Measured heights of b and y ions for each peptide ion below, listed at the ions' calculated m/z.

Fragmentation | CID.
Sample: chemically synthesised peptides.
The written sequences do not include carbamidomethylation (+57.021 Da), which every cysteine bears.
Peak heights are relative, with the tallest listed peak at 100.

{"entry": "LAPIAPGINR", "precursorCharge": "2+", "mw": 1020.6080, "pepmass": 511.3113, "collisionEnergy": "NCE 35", "ions": [[395.2653,1,"b4"],[419.2507,100,"y8^2"],[454.7693,1,"y9^2"],[466.3024,6,"b5"],[556.3202,10,"y5"],[627.3573,4,"y6"],[837.4941,3,"y8"]]}

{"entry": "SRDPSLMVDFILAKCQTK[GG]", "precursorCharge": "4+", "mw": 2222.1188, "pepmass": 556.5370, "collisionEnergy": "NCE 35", "ions": [[228.6137,2,"b4^2"],[244.1404,2,"b2"],[245.6346,2,"y3^2"],[260.1341,1,"y5^3"],[261.1557,9,"y1"],[272.1297,5,"b5^2"],[328.6718,19,"b6^2"],[359.1674,4,"b3"],[362.2034,6,"y2"],[389.6974,8,"y5^2"],[394.1920,31,"b7^2"],[408.2253,5,"y9^3"],[425.2160,38,"y6^2"],[443.7262,32,"b8^2"],[446.5676,3,"y10^3"],[456.2201,5,"b4"],[479.5904,33,"y11^3"],[481.7580,30,"y7^2"],[490.2620,5,"y3"],[501.2397,9,"b9^2"],[523.2706,33,"y12^3"],[525.2851,19,"b14^3"],[538.3000,52,"y8^2"],[543.2521,27,"b5"],[574.7739,10,"b10^2"],[578.6286,7,"b15^3"],[589.9759,2,"y14^3"],[611.8343,17,"y9^2"],[621.3148,2,"b16^3"],[622.3268,13,"y15^3"],[631.3159,16,"b11^2"],[650.2927,5,"y4"],[654.9974,11,"b17^3"],[656.3362,43,"b6"],[660.6691,11,"y16^3"],[669.3477,100,"y10^2"],[687.8579,18,"b12^2"],[712.7029,3,"y17^3"],[718.8820,76,"y11^2"],[723.3765,10,"b13^2"],[778.3876,8,"y5"],[784.4022,92,"y12^2"],[787.3767,20,"b7"],[840.9442,11,"y13^2"],[849.4247,2,"y6"],[867.4393,1,"b15^2"],[886.4451,2,"b8"],[931.4686,1,"b16^2"],[962.5088,1,"y7"],[1148.5405,1,"b10"]]}

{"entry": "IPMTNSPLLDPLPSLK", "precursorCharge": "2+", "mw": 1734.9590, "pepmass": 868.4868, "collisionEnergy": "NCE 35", "ions": [[342.1846,2,"b3"],[347.2289,2,"y3"],[443.2323,2,"b4"],[444.2816,29,"y4"],[546.8368,1,"y10^2"],[557.2752,6,"b5"],[644.3073,9,"b6"],[647.3743,1,"y12^2"],[654.4185,100,"y6"],[697.8981,1,"y13^2"],[741.3600,2,"b7"],[763.4183,2,"y14^2"],[769.4454,17,"y7"],[811.9448,39,"y15^2"],[854.4440,5,"b8"],[882.5295,5,"y8"],[967.5281,8,"b9"],[995.6136,3,"y9"],[1082.5551,74,"b10"],[1092.6664,40,"y10"],[1179.6078,18,"b11"],[1292.6919,16,"b12"],[1293.7413,19,"y12"],[1394.7889,9,"y13"],[1525.8295,6,"y14"],[1589.8607,3,"b15"]]}

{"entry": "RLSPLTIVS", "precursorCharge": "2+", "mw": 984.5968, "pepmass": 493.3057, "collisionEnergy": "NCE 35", "ions": [[205.1183,4,"y2"],[391.2502,12,"b7^2"],[440.7844,100,"b8^2"],[668.4090,2,"b6"],[781.4930,16,"b7"],[880.5615,1,"b8"]]}

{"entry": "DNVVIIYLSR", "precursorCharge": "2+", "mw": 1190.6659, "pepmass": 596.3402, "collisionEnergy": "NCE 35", "ions": [[175.1190,2,"y1"],[230.0771,22,"b2"],[262.1510,19,"y2"],[329.1456,35,"b3"],[375.2350,17,"y3"],[428.2140,34,"b4"],[432.2711,3,"y7^2"],[481.8053,5,"y8^2"],[538.2984,61,"y4"],[541.2980,39,"b5"],[651.3824,48,"y5"],[654.3821,28,"b6"],[764.4665,100,"y6"],[817.4454,12,"b7"],[863.5349,68,"y7"],[930.5295,26,"b8"],[962.6033,8,"y8"],[1017.5615,8,"b9"]]}

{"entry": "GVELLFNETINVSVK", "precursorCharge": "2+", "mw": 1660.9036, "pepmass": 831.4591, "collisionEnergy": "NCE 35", "ions": [[246.1812,2,"y2"],[286.1397,4,"b3"],[333.2133,59,"y3"],[399.2238,13,"b4"],[432.2816,30,"y4"],[445.2531,9,"y8^2"],[512.3079,35,"b5"],[546.3246,70,"y5"],[632.3508,7,"y11^2"],[659.3763,61,"b6"],[688.8928,7,"y12^2"],[753.4141,22,"y13^2"],[760.4564,43,"y7"],[773.4192,15,"b7"],[802.9484,13,"y14^2"],[889.4989,28,"y8"],[902.4618,20,"b8"],[1003.5419,78,"y9"],[1116.5935,28,"b10"],[1150.6102,100,"y10"],[1230.6365,22,"b11"],[1263.6943,24,"y11"],[1329.7048,70,"b12"],[1376.7784,7,"y12"],[1416.7369,17,"b13"],[1515.8053,15,"b14"]]}

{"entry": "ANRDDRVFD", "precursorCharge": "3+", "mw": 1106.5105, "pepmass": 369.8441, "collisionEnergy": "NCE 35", "ions": [[134.0448,7,"y1"],[171.5979,2,"b3^2"],[229.1113,1,"b4^2"],[281.1132,6,"y2"],[286.6248,2,"b5^2"],[326.1585,2,"y5^2"],[342.1884,3,"b3"],[414.2096,23,"b7^2"],[457.2154,2,"b4"],[461.7225,4,"y7^2"],[487.7438,100,"b8^2"],[518.7440,9,"y8^2"]]}